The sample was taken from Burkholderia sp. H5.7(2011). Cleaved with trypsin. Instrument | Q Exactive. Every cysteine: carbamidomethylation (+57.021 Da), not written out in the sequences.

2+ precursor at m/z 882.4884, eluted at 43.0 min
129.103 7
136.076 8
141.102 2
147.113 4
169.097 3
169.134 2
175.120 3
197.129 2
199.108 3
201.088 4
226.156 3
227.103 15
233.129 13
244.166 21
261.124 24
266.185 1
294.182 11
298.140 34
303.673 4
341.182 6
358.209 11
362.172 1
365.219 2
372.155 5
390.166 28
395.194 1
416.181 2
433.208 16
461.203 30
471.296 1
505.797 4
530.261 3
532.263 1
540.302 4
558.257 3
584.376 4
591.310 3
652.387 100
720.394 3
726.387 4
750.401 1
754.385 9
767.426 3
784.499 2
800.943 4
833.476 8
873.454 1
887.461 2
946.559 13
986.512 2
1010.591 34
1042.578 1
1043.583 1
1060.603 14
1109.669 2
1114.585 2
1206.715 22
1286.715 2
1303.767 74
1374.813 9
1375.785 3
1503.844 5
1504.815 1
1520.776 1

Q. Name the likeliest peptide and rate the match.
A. YPEAPPVPETVLINPK [0.99]

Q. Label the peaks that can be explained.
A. y1 at 147.113, y2 at 244.166, y3 at 358.209, y4 at 471.296, y5 at 584.376, y7 at 784.499, y9 at 1010.591, y9++ at 505.797, y10 at 1109.669, y11 at 1206.715, y12 at 1303.767, y12++ at 652.387, y13 at 1374.813, y14 at 1503.844, b2 at 261.124, b3 at 390.166, b4 at 461.203, b5 at 558.257, b7 at 754.385, y1-H2O at 129.103, y2-H2O at 226.156, y3-NH3 at 341.182, b3-H2O at 372.155, a2 at 233.129, a3 at 362.172, a4 at 433.208, a5 at 530.261, a7 at 726.387, internal-AP-CO at 141.102, internal-AP at 169.097, internal-PV-CO at 169.134, internal-PV at 197.129, internal-PE-CO at 199.108, internal-EA at 201.088, internal-PE at 227.103, internal-PPV at 294.182, internal-PEA at 298.140, internal-APPV at 365.219, internal-PEAP at 395.194, internal-PETVL at 540.302, immonium Y at 136.076